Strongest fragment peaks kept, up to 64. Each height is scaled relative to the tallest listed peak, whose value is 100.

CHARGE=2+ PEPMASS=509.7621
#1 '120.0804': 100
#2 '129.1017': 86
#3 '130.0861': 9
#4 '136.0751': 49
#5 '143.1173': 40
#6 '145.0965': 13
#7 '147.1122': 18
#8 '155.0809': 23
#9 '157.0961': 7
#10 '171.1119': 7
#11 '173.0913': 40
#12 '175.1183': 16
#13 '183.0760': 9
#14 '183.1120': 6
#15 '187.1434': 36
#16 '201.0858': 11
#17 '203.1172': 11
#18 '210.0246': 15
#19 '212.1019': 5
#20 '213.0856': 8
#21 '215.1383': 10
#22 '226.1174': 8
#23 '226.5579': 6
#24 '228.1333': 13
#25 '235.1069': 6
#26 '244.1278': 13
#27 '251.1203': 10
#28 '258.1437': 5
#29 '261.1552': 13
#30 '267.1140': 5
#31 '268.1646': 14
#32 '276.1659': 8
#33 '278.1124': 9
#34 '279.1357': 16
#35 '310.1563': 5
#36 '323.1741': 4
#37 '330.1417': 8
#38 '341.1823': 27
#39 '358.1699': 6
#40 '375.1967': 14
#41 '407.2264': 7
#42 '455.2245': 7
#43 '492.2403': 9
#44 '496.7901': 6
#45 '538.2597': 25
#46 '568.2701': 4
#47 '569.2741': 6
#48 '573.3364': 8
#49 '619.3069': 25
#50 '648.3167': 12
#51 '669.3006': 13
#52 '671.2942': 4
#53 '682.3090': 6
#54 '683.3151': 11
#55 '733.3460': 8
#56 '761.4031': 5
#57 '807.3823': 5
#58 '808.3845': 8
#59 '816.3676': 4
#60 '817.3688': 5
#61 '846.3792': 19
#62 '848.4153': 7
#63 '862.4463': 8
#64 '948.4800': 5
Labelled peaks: imm Y = 136.08; a2 = 145.10; b2-H2O = 155.08; b2 = 173.09; b3-H2O = 268.16; y2 = 279.14; y5(2+) = 310.16; internal-PDK = 341.18; y6-H2O(2+) = 358.17; y3 = 407.23; internal-NPDK = 455.22; y5 = 619.31; y6 = 733.35
Top hit: ATLNPDKPY (99%)
Modifications: none | Formula: C46H71N11O15 | Precursor mass error: -3.4 ppm | Share of listed intensity explained: 26% | Bond coverage: 5 of 8 | Specificity: one end was not made by the enzyme

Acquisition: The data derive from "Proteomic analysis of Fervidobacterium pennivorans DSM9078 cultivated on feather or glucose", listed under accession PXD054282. This one is from Fervidobacterium pennivorans DSM 9078. Experimental condition: strain: DSM 9078; genome: CP003260. Protein cleavage by trypsin. Acquired on Orbitrap Exploris 480.